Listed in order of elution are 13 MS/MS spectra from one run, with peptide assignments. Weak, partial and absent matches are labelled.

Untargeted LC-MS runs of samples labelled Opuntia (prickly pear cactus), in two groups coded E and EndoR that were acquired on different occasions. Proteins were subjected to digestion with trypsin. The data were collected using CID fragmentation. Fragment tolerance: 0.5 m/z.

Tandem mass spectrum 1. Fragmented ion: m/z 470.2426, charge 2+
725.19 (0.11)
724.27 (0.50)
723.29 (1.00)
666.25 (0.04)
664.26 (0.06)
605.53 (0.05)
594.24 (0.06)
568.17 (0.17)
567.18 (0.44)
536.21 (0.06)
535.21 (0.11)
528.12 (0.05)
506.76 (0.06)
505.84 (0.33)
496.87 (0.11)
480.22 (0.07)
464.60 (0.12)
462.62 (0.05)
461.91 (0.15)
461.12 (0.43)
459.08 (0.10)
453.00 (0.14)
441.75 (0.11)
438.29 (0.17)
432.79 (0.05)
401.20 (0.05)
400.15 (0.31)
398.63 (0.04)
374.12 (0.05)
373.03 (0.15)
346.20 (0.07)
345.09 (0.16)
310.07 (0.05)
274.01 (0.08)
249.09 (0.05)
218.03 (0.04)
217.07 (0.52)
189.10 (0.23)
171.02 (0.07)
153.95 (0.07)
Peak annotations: 310.07: y2, 480.22: y4, 567.18: y5, 666.25: y6, 723.29: y7, 217.07: b2, 274.01: b3, 373.03: b4, 189.10: a2, 345.09: a4, 461.12: p-H2O 2+, 374.12: b4 isotope, 568.17: y5 isotope, 724.27: y7 isotope
Peptide matches:
1) SEGVSGLYK (80%)

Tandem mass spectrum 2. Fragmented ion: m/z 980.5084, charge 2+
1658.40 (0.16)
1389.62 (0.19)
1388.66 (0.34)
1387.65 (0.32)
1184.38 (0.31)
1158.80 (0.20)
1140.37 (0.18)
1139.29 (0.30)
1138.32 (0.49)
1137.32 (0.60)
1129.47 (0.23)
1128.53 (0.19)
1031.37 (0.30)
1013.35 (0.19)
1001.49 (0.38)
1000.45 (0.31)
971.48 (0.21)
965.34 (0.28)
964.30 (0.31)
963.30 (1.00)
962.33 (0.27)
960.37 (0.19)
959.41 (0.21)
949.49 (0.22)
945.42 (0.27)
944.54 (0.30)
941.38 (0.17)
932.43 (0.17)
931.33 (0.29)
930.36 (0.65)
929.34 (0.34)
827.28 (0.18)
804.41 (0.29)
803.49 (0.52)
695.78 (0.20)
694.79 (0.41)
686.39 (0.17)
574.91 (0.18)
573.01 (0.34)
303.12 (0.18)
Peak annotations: none
Peptide matches: no confident match

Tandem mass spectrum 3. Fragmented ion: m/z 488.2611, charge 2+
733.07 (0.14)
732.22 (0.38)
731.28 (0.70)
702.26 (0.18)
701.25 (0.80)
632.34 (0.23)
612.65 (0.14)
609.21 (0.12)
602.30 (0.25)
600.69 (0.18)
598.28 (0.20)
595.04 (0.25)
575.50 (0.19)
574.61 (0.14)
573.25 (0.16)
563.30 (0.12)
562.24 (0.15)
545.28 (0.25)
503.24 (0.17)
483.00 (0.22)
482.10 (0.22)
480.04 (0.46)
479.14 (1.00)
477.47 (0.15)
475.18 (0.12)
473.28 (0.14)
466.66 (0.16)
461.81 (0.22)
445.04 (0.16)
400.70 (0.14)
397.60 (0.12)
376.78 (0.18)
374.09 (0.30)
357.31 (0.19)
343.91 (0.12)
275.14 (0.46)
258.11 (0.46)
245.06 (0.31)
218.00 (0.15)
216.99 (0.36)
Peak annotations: none
Peptide matches: unknown

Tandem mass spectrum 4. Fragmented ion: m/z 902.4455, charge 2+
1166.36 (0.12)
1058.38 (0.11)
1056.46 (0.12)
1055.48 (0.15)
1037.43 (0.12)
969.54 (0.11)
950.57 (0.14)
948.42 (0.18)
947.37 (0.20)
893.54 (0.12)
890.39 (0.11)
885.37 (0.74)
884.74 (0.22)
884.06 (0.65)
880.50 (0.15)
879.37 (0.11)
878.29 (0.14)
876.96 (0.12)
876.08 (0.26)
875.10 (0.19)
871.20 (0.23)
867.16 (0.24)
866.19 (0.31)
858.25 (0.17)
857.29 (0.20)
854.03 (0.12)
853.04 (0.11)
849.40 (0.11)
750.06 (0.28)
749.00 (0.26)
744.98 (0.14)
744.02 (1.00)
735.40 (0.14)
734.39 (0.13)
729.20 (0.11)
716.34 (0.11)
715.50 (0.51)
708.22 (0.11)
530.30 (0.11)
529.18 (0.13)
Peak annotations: 734.39: y7, 890.39: y9, 947.37: y10, 715.50: y15 2+, 744.02: y16 2+, 529.18: b5, 729.20: b7, 857.29: b8, 893.54: p-H2O 2+
Peptide matches:
1) MWGPGAEQGGVLQTSTGK (65%)

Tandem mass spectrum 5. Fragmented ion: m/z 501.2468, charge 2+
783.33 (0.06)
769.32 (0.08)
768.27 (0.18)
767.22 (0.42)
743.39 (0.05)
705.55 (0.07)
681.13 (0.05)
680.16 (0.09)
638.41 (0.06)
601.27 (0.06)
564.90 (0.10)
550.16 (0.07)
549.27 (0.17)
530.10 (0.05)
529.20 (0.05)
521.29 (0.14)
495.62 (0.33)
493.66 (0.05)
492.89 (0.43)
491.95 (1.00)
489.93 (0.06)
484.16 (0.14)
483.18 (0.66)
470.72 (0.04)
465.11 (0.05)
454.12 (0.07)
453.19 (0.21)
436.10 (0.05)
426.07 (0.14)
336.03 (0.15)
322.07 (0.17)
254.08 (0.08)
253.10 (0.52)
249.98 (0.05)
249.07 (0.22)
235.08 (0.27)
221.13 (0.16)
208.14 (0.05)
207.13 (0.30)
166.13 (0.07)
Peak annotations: 453.19: y3, 767.22: y6, 235.08: b2, 549.27: b5, 207.13: a2, 521.29: a5, 322.07: b3 or y2, 680.16: b6 or y5, 491.95: p-H2O 2+, 454.12: y3 isotope, 550.16: b5 isotope, 768.27: y6 isotope
Peptide matches:
1) SFSNIMFR (65%)

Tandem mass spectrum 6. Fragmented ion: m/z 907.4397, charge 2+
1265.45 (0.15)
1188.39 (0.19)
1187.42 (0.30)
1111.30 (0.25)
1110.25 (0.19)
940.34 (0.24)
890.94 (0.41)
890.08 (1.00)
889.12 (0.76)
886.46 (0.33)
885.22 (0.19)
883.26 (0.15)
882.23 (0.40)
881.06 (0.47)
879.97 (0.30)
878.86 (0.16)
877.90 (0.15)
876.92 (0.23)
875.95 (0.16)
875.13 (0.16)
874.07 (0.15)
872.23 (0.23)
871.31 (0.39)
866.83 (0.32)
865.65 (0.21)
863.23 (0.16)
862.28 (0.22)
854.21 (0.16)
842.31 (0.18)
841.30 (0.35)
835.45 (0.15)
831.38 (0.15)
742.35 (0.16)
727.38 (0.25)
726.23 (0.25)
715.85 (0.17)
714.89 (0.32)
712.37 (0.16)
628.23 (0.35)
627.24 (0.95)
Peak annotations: 627.24: y6, 726.23: y7, 841.30: y8, 940.34: y9, 1187.42: b11, 628.23: y6 isotope, 842.31: y8 isotope, 1188.39: b11 isotope
Peptide matches:
1) MTDLEGNIVDVPNPSGR (70%)

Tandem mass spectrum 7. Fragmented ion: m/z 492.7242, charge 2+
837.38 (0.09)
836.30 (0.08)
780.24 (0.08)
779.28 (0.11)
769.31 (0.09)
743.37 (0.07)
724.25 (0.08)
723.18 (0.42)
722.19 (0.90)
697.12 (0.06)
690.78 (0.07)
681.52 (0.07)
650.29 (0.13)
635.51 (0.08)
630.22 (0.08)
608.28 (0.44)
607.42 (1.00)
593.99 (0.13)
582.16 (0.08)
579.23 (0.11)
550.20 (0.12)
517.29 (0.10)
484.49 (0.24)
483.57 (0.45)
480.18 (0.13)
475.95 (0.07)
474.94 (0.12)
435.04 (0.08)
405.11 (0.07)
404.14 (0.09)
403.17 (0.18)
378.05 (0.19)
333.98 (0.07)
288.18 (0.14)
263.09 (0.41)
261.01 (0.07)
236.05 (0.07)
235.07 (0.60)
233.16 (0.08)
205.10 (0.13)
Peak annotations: 288.18: y2, 403.17: y3, 550.20: y4, 607.42: y5, 722.19: y6, 263.09: b2, 378.05: b3, 435.04: b4, 582.16: b5, 697.12: b6, 235.07: a2, 483.57: p-H2O 2+, 608.28: y5 isotope, 723.18: y6 isotope
Peptide matches:
1) DFDGFDLR (85%)

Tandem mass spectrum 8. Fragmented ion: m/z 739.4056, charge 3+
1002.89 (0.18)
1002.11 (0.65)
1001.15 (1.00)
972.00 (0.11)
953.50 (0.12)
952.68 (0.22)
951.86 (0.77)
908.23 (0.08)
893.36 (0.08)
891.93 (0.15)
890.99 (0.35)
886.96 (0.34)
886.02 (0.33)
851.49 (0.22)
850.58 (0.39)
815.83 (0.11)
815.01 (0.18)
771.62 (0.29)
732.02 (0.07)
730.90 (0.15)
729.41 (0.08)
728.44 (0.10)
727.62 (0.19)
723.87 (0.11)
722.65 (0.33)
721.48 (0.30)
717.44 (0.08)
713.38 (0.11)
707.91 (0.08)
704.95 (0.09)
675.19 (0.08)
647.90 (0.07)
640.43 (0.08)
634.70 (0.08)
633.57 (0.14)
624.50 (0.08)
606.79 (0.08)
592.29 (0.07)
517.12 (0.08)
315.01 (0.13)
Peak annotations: 707.91: y12 2+, 771.62: y14 2+, 815.01: y15 2+, 850.58: y16 2+, 886.02: y17 2+, 951.86: y18 2+, 1001.15: y19 2+, 315.01: b3, 517.12: b5, 675.19: b7, 972.00: b19 2+
Peptide matches:
1) SQVMAASGAVSLIQIQEDLKK (90%)

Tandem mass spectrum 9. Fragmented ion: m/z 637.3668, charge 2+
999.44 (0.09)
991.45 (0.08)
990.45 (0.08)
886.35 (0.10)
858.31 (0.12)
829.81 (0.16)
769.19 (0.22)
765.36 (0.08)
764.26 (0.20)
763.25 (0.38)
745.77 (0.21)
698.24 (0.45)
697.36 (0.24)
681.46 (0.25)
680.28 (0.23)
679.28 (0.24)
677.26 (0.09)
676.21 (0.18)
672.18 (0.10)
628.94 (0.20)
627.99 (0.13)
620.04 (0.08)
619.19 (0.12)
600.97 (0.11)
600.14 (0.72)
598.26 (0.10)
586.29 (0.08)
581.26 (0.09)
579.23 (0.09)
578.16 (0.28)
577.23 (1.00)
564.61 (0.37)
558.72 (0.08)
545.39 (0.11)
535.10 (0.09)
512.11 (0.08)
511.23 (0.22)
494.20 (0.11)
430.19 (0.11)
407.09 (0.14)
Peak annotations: 577.23: y5, 676.21: y6, 763.25: y7, 990.45: y9, 545.39: y10 2+, 511.23: b5, 598.26: b6, 697.36: b7, 494.20: b5-NH3, 581.26: b6-NH3, 679.28: b7-H2O, 512.11: b5 isotope, 578.16: y5 isotope, 677.26: y6 isotope, 764.26: y7 isotope
Peptide matches:
1) ALVNLSVAFSPR (60%)
2) ALVNLSVPFTGR (20%)
Different peptides fit this precursor.

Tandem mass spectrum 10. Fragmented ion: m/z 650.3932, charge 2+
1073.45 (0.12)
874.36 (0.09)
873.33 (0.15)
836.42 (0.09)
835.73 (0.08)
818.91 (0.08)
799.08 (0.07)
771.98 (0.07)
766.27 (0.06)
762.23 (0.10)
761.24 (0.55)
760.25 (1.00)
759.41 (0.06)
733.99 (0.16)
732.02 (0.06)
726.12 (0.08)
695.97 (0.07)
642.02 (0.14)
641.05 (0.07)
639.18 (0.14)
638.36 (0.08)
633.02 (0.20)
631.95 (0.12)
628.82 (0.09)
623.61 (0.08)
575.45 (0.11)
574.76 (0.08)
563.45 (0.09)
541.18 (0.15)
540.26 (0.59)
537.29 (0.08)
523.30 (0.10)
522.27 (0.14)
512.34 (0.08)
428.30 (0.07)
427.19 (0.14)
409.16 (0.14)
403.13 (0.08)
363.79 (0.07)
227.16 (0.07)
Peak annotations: 403.13: y3, 760.25: y6, 873.33: y7, 1073.45: y9, 537.29: y9 2+, 227.16: b2, 427.19: b4, 540.26: b5, 409.16: b4-H2O, 522.27: b5-H2O, 766.27: b7-H2O, 541.18: b5 isotope, 761.24: y6 isotope, 874.36: y7 isotope
Peptide matches:
1) ILSLLPFINNR (80%)

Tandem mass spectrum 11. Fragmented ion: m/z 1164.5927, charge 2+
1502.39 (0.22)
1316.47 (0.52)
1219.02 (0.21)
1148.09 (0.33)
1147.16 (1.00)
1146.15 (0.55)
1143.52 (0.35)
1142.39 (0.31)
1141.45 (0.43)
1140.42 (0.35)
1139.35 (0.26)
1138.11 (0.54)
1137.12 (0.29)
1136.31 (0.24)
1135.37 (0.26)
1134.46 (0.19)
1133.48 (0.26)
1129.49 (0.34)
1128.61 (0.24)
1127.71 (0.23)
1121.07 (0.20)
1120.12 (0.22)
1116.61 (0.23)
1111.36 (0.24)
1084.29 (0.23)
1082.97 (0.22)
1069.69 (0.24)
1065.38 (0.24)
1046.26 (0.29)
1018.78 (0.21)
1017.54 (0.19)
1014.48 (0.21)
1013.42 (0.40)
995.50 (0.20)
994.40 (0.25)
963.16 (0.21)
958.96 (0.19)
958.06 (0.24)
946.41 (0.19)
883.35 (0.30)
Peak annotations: 883.35: y7, 1316.47: y11
Peptide matches:
1) VVITGTGVVSVFGNDPDVFYDK (55%)

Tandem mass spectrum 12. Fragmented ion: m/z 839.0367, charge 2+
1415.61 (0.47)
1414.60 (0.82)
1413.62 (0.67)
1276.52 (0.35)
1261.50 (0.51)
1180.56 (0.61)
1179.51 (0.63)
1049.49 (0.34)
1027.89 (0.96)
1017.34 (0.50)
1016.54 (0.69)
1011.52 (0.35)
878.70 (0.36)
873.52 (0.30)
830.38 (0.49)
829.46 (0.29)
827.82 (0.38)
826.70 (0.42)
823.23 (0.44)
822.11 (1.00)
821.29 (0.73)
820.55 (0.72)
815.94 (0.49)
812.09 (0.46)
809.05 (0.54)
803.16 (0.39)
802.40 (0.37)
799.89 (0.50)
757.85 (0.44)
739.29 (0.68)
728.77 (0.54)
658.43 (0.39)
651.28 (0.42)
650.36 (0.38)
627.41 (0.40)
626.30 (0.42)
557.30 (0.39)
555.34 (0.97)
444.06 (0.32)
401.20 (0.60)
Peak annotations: 401.20: y3, 626.30: y5, 1179.51: b11, 1276.52: b12, 830.38: p-H2O 2+
Peptide matches:
1) ALLSRIRAAVQPLIR (35%)

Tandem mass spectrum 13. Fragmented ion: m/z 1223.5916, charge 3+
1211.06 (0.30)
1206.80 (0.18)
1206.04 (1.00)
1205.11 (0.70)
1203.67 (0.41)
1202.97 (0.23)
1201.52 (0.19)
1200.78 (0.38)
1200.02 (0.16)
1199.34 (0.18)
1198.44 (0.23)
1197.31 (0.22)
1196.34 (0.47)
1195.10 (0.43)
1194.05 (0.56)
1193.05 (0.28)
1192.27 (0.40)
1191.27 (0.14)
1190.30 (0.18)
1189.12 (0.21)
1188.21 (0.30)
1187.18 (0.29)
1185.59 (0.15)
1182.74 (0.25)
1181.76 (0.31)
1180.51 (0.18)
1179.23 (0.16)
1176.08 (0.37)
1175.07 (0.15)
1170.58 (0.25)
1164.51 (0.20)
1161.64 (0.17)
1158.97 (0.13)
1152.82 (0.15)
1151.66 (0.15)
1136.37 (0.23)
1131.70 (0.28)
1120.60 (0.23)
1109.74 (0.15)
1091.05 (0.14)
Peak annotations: none
Peptide matches: unassigned